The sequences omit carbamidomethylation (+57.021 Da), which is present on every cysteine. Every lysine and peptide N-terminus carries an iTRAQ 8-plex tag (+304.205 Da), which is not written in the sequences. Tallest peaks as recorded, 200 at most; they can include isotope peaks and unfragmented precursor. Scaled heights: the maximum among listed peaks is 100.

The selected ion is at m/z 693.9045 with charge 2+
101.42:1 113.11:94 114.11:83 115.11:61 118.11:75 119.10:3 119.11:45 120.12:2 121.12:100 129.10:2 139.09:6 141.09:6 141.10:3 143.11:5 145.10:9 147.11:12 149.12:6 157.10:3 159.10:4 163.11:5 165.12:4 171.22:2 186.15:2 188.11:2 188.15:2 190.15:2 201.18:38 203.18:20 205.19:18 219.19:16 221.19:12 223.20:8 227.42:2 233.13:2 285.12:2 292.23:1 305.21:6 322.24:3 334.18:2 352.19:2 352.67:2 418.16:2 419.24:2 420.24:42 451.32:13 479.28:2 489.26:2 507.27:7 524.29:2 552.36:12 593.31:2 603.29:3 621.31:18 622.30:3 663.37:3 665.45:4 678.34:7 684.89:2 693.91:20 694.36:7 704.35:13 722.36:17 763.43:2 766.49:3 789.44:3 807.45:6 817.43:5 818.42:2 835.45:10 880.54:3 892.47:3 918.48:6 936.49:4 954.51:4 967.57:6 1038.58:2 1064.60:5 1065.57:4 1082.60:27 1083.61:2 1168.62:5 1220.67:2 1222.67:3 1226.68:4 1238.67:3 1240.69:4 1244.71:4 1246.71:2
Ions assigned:
y1 +K: 451.32
y2 +T: 552.36
y3 +L: 665.45
y4 +T: 766.49
y5 +N: 880.54
y6 +S: 967.57
b1 +D: 420.24
b2 +S: 507.27
b3 +N: 621.31
b4 +T: 722.36
b5 +L: 835.45
b6 +T: 936.49
b2-H2O: 489.26
b3-H2O: 603.29
b4-H2O: 704.35
b5-H2O: 817.43
b5-NH3: 818.42
b6-H2O: 918.48
a2: 479.28
a3: 593.31
a5: 807.45
precursor-H2O²⁺: 684.89
precursor²⁺: 693.91
intact tag: 305.21
reporter: 113.11
reporter: 114.11
reporter: 115.11
reporter: 118.11
reporter: 119.10
reporter: 119.11
reporter: 120.12
reporter: 121.12
Candidate: DSNTLTK (confident)
Modified residues: only the fixed ones
Theoretical neutral mass: 1385.7976 Da
Bond coverage: 6 of 6
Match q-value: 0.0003
Neutral mass: 1385.794 Da
Order not fixed by the main ion series: none

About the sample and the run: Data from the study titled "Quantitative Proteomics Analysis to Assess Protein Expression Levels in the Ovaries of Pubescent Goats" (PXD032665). Organism(s): Capra hircus. Experimental condition: strain: Anhui white goat; material: ovary; itraq mix: prepubertal and pubertal ovaries. The protease here was trypsin. The instrument used was Q Exactive HF.